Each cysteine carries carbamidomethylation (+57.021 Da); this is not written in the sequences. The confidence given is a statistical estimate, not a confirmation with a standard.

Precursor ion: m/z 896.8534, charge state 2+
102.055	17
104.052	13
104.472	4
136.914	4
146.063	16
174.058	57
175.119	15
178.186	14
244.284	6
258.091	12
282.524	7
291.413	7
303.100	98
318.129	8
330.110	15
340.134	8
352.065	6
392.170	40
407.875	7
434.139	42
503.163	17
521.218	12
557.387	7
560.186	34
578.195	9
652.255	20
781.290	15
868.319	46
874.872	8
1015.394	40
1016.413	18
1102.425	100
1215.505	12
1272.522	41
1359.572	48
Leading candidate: [Acetyl]-MEMSGLSFSEMEGCR
Match probability: 99%
Close rivals: none
Chemical formula: C71H113N19O27S4; Theoretical neutral mass: 1791.6936 Da; Share of listed intensity explained: 85%; Bond coverage: 13 of 14; Order not fixed by the main ion series: G13-C14
Marked peaks: 175.119 (y1 +R); 392.170 (y3 +GC); 521.218 (y4 +E); 652.255 (y5 +M); 781.290 (y6 +E); 868.319 (y7 +S); 1015.394 (y8 +F); 1102.425 (y9 +S); 1215.505 (y10 +L); 1272.522 (y11 +G); 1359.572 (y12 +S); 174.058 (b1 +[Acetyl]-M); 303.100 (b2 +E); 434.139 (b3 +M); 578.195 (b5 +SG); 318.129 (y2-NH3); 503.163 (b4-H2O); 560.186 (b5-H2O); 146.063 (a1); 102.055 (E immonium); 104.052 (M immonium)

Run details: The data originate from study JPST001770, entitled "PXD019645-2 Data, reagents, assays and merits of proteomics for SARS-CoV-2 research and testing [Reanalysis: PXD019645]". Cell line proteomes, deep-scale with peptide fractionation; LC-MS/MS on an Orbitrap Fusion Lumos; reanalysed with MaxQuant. The proteins underwent trypsin digestion. Acquired on Orbitrap Fusion Lumos.